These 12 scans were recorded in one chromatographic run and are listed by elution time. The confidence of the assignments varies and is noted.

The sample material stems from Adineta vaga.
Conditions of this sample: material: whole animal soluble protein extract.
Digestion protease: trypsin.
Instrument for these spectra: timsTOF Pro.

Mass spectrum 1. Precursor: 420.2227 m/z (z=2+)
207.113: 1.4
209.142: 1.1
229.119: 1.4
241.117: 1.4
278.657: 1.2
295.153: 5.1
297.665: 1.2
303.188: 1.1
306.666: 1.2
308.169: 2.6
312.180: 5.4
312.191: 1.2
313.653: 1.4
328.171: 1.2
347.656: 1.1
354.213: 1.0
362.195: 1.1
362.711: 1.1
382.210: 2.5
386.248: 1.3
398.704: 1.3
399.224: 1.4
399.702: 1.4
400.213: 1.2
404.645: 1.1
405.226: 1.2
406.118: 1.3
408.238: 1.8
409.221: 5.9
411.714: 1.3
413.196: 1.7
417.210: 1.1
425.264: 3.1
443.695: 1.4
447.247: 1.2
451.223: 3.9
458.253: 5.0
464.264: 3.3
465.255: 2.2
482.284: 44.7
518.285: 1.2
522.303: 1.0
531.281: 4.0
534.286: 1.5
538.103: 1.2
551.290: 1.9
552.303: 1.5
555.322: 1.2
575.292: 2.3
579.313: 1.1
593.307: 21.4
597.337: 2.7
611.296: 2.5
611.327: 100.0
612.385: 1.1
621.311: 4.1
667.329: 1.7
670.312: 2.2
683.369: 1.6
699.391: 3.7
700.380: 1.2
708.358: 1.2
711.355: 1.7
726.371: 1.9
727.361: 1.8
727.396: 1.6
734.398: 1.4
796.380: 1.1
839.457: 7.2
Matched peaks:
312.180: y2
425.264: y3
482.284: y4
611.327: y5
362.711: y6++
229.119: b2
295.153: y2-NH3
408.238: y3-NH3
465.255: y4-NH3
411.714: prec-NH3++
ID: DIEGLHR
Reliability: 95%
Competing matches: none in contention

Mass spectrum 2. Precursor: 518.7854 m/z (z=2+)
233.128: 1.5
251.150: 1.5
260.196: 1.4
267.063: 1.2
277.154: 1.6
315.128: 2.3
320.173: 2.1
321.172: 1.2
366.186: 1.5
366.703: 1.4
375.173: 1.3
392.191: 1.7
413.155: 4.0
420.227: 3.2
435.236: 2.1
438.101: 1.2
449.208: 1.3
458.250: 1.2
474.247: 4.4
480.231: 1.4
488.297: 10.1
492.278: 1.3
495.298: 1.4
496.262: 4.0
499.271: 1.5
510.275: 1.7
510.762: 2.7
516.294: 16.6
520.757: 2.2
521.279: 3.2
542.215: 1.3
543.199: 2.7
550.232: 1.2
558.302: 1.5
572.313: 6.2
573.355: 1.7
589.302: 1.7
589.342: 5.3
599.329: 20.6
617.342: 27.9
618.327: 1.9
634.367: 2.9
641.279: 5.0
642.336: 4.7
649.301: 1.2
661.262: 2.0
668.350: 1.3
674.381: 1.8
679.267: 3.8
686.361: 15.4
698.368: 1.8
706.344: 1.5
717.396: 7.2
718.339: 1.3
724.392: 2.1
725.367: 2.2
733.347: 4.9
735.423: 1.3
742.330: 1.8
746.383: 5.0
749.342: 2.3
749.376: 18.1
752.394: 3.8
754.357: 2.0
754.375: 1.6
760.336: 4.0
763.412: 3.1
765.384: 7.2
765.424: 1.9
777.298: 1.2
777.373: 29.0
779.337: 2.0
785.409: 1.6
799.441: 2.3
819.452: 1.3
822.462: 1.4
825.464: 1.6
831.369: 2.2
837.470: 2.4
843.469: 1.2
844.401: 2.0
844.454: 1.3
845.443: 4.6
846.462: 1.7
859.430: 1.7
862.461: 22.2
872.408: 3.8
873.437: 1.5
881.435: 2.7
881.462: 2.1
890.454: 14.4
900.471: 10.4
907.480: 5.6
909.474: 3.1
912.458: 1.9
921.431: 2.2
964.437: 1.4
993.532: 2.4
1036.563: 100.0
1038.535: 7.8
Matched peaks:
260.196: y2
420.227: y3
521.279: y4
717.396: y6
320.173: b2
516.294: b4
617.342: b5
777.373: b6
890.454: b7
862.461: y7-H2O
499.271: b4-NH3
599.329: b5-H2O
760.336: b6-NH3
873.437: b7-NH3
488.297: a4
749.376: a6
510.275: prec-NH3++
1036.563: prec
375.173: int TC(+57.02)L
ID: RYPVTC(+57.02)LK
Reliability: 95%
Competing matches: none in contention

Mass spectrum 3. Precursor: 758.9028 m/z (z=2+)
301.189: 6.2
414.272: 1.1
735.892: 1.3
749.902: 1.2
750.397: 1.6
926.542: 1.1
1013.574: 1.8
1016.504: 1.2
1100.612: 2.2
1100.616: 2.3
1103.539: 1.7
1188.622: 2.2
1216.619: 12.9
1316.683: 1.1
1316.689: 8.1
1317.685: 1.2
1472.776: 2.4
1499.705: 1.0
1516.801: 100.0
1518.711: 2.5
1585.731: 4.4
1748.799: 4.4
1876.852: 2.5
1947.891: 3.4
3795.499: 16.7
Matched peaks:
301.189: y3
414.272: y4
926.542: y9
1013.574: y10
1100.612: y11
1316.683: y13
1103.539: b11
1216.619: b12
1188.622: a12
749.902: prec-H2O++
750.397: prec-NH3++
1516.801: prec
1317.685: y13 isotope
ID: TVTDSSGRPTTLPGK
Reliability: 90%
Competing matches: none in contention

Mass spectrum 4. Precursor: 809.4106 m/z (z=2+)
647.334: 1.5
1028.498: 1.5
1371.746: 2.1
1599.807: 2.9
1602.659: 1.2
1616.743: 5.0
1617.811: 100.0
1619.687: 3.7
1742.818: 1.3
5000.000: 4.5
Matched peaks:
647.334: y7
1371.746: y13
1028.498: b9
1617.811: prec
ID: MDRPVLC(+57.02)VGPTGTSK
Reliability: 60%
Competing matches: none in contention

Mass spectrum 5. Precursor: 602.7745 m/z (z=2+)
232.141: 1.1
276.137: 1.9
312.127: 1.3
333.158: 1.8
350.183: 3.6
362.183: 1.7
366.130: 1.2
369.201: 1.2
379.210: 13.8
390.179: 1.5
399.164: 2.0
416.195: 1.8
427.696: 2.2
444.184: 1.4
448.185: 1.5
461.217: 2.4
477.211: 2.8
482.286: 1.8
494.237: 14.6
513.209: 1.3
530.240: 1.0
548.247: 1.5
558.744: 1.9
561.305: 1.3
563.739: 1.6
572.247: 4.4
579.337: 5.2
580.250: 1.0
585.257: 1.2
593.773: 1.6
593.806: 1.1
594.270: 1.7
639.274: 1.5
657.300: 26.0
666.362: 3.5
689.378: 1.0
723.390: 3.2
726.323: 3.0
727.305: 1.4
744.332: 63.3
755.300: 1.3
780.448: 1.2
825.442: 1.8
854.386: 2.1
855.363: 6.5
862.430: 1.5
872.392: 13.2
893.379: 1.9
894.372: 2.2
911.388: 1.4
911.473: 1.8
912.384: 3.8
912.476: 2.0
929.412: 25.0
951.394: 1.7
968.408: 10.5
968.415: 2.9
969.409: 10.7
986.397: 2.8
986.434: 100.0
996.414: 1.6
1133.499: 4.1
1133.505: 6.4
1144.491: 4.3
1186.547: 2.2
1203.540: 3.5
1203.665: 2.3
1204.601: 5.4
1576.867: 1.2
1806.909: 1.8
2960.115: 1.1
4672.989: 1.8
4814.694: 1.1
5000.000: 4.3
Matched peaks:
232.141: y2
379.210: y3
494.237: y4
657.300: y5
744.332: y6
872.392: y7
929.412: y8
986.434: y9
1133.499: y10
276.137: b3
333.158: b4
461.217: b5
548.247: b6
362.183: y3-NH3
477.211: y4-NH3
726.323: y6-H2O
727.305: y6-NH3
854.386: y7-H2O
855.363: y7-NH3
427.696: y7-H2O++
912.384: y8-NH3
969.409: y9-NH3
558.744: y10-NH3++
444.184: b5-NH3
530.240: b6-H2O
593.773: prec-H2O++
366.130: int SYD
390.179: int FGGQ
594.270: prec-H2O++ isotope
ID: AFGGQSYDFGR
Reliability: 99%
Competing matches: none in contention

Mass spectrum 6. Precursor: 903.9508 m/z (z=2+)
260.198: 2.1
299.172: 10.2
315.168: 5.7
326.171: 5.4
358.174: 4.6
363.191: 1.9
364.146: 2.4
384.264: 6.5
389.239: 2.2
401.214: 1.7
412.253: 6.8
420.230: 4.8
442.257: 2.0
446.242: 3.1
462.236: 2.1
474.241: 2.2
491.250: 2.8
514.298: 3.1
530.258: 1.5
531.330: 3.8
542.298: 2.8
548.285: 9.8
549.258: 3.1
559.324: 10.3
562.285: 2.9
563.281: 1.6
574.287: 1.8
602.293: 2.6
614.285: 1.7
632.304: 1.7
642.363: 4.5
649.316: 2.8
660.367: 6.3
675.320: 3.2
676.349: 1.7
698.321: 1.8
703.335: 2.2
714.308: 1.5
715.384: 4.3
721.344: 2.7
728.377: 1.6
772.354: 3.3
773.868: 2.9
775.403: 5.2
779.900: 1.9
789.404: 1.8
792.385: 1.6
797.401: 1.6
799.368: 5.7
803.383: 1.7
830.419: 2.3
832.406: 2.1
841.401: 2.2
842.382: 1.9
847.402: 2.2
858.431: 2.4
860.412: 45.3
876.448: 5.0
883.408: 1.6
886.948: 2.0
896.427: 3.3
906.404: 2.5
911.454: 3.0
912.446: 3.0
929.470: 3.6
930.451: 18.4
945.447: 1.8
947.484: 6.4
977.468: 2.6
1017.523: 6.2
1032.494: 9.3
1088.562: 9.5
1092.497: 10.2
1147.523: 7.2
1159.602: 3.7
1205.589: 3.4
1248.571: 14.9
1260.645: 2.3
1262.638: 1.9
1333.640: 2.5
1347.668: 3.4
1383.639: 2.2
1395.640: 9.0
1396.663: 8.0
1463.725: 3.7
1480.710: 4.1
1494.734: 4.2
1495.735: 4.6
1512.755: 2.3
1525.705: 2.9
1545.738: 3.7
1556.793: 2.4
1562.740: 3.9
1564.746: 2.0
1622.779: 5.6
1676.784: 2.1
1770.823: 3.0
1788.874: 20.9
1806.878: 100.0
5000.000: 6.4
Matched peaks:
260.198: y2
420.230: y3
548.285: y4
775.403: y6
977.468: y8
1092.497: y9
1205.589: y10
1333.640: y11
1562.740: y13
847.402: y14++
474.241: b4
602.293: b5
715.384: b6
830.419: b7
945.447: b8
1545.738: y13-NH3
1676.784: y14-NH3
446.242: a4
1806.878: prec
ID: IMTQQLDDSNIQC(+57.02)IK
Reliability: 90%
Competing matches: none in contention

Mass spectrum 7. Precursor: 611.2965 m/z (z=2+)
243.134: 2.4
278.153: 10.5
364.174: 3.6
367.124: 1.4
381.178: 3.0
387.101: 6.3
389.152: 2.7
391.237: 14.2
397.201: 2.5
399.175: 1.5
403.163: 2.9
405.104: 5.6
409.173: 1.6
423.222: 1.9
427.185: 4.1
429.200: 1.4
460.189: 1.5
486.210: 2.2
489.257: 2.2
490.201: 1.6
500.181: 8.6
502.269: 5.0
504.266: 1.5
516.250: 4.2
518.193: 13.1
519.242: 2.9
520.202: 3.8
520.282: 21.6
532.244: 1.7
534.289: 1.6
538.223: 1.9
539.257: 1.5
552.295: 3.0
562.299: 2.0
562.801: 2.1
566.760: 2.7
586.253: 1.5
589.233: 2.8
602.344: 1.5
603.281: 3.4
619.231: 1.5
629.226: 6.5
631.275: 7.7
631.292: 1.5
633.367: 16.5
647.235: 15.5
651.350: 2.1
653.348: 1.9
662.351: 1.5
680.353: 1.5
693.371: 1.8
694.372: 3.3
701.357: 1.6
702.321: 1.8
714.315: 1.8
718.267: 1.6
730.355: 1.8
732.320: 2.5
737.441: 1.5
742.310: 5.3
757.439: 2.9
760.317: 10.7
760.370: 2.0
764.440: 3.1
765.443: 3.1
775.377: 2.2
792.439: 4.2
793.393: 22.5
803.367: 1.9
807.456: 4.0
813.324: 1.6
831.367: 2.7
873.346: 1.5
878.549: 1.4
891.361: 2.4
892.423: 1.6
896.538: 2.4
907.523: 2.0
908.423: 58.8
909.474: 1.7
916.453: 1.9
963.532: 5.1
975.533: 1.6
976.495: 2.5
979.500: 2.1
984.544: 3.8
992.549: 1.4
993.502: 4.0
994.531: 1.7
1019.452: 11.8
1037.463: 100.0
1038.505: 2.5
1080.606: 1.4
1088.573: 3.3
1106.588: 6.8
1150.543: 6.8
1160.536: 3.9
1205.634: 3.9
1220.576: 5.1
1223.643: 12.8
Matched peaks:
278.153: y2
391.237: y3
520.282: y4
633.367: y5
793.393: y6
397.201: y6++
908.423: y7
1037.463: y8
519.242: y8++
1150.543: y9
429.200: b4
589.233: b5
702.321: b6
831.367: b7
502.269: y4-H2O
775.377: y6-H2O
1019.452: y8-H2O
803.367: a7
243.134: int LE
389.152: int DC(+57.02)I
403.163: int C(+57.02)IE
516.250: int C(+57.02)IEI
518.193: int LEDC(+57.02)
ID: ALEDC(+57.02)IEIMK
Reliability: 99%
Competing matches: none in contention

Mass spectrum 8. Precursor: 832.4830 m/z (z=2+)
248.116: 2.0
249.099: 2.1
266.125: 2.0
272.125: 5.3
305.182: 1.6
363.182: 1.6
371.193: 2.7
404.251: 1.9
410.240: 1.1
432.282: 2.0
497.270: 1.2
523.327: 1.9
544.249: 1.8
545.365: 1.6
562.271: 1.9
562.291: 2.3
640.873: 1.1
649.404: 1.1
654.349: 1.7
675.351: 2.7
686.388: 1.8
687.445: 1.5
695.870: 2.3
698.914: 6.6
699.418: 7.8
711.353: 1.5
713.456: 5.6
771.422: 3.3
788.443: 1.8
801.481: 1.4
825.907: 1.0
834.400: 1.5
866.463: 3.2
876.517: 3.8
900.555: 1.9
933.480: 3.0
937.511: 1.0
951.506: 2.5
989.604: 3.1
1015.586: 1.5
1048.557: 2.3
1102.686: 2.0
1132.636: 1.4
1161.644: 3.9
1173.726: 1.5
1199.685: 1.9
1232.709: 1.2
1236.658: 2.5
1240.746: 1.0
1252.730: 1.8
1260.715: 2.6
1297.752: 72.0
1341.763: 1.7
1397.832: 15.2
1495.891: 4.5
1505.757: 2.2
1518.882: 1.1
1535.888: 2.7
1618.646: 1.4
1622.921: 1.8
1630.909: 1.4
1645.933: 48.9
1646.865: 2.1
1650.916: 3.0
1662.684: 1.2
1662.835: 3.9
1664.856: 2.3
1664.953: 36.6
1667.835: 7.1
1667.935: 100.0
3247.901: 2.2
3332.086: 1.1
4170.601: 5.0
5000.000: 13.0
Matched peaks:
305.182: y3
404.251: y4
713.456: y7
876.517: y8
989.604: y9
1102.686: y10
1173.726: y11
1535.888: y14
266.125: b2
363.182: b3
562.271: b5
675.351: b6
788.443: b7
951.506: b8
1048.557: b9
1161.644: b10
1260.715: b11
1518.882: y14-NH3
248.116: b2-H2O
249.099: b2-NH3
771.422: b7-NH3
1341.763: b12-H2O
1232.709: a11
ID: QHPQALIYPLVVASK
Reliability: 90%
Competing matches: none in contention

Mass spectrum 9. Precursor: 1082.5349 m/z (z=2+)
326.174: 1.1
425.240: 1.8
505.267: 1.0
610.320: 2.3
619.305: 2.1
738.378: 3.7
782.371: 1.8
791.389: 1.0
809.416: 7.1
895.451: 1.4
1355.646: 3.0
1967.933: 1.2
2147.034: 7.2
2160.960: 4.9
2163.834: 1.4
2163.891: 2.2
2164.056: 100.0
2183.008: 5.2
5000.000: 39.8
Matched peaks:
505.267: y4
619.305: y5
782.371: y6
895.451: y7
1355.646: y11
1967.933: y17
326.174: b3
425.240: b4
610.320: b6
738.378: b7
809.416: b8
2164.056: prec
ID: PVEVGQQAPDFTLYNTEQK
Reliability: 90%
Competing matches: none in contention

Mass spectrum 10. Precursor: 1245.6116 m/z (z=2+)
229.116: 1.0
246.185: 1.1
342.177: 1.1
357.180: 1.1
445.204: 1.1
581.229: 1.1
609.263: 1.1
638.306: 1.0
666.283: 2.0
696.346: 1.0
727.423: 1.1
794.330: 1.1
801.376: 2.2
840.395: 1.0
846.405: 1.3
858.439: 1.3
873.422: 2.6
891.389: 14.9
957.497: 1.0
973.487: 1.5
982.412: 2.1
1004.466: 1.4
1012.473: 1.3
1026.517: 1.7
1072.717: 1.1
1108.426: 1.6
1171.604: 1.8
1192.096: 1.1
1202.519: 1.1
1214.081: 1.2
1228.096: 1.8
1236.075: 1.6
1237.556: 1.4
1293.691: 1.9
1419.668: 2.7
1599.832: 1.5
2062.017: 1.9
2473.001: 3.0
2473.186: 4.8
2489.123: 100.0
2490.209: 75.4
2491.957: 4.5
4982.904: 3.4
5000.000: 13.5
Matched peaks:
666.283: y5
794.330: y6
891.389: y7
1004.466: y8
1419.668: y12
2062.017: y18
342.177: b3
873.422: b8
1599.832: b15
1202.519: y10-NH3
2490.209: prec
ID: INNSPFEAVVVTNTIPQEENM(+15.99)K
Reliability: 90%
Competing matches: none in contention

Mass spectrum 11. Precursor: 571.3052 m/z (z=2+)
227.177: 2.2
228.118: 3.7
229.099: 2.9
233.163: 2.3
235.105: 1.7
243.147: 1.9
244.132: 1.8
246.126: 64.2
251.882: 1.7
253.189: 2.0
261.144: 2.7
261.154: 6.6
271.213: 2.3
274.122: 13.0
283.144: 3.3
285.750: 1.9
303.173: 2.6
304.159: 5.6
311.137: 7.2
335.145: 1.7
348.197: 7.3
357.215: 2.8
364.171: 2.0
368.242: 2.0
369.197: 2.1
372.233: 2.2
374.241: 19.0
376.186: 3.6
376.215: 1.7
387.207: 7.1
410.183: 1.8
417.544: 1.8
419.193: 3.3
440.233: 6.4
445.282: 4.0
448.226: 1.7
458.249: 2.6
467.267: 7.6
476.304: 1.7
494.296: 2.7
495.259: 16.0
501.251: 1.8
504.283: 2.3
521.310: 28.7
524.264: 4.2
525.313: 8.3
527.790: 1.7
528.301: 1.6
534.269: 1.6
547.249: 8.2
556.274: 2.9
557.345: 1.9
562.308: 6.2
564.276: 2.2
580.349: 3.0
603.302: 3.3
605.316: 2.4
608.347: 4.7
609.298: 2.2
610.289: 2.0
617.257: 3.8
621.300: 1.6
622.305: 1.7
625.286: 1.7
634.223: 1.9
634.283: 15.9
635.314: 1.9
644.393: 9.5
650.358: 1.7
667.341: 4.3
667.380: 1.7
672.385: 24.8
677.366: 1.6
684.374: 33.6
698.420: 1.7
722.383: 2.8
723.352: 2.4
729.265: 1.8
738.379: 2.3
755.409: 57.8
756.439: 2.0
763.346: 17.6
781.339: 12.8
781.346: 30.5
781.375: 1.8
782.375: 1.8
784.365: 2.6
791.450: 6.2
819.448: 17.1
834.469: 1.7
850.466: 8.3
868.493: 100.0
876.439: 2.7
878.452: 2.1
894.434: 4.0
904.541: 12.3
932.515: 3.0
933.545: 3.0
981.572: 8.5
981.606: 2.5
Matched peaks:
261.154: y2
374.241: y3
521.310: y4
684.374: y5
755.409: y6
868.493: y7
981.572: y8
274.122: b2
387.207: b3
458.249: b4
621.300: b5
243.147: y2-H2O
244.132: y2-NH3
357.215: y3-NH3
504.283: y4-NH3
667.341: y5-NH3
738.379: y6-NH3
369.197: b3-H2O
440.233: b4-H2O
603.302: b5-H2O
246.126: a2
562.308: prec-H2O++
227.177: int IL
283.144: int YF-CO
311.137: int YF
495.259: int LAYF
ID: C(+57.02)ILAYFLNK
Reliability: 99%
Competing matches: none in contention

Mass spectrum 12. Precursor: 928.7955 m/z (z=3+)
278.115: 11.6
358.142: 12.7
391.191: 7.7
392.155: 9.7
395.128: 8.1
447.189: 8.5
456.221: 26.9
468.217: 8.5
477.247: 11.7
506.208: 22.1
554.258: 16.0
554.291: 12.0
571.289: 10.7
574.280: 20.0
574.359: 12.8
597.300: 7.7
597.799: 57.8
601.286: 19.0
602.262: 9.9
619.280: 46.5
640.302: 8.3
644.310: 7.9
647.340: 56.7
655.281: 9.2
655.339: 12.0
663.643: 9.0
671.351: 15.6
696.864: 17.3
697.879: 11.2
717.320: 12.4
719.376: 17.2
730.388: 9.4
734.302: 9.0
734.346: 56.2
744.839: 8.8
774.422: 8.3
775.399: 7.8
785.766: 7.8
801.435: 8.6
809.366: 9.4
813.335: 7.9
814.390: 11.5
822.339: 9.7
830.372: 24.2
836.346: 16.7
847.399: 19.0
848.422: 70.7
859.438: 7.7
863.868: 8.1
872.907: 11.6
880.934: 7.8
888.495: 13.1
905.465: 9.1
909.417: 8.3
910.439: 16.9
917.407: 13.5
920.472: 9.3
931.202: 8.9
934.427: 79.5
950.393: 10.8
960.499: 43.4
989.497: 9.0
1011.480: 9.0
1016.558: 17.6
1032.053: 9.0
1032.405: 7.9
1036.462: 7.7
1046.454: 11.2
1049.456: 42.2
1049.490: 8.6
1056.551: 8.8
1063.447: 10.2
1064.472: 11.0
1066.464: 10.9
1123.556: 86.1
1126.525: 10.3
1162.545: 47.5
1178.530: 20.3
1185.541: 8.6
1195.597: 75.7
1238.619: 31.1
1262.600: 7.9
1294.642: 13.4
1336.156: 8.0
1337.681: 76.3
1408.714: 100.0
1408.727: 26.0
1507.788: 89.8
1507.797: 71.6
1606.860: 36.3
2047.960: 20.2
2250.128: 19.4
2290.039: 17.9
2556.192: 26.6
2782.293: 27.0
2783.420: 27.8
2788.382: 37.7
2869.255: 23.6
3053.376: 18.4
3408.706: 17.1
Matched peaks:
571.289: y5
734.346: y6
1049.490: y9
1178.530: y10
848.422: b7
1238.619: b10
1337.681: b11
1408.714: b12
1507.788: b13
1606.860: b14
554.258: b5-H2O
717.320: b6-H2O
358.142: int PME
392.155: int YNN
456.221: int NNNL
ID: LTPMEYILYNVAVVESDIYNNNLP
Reliability: 90%
Competing matches: none in contention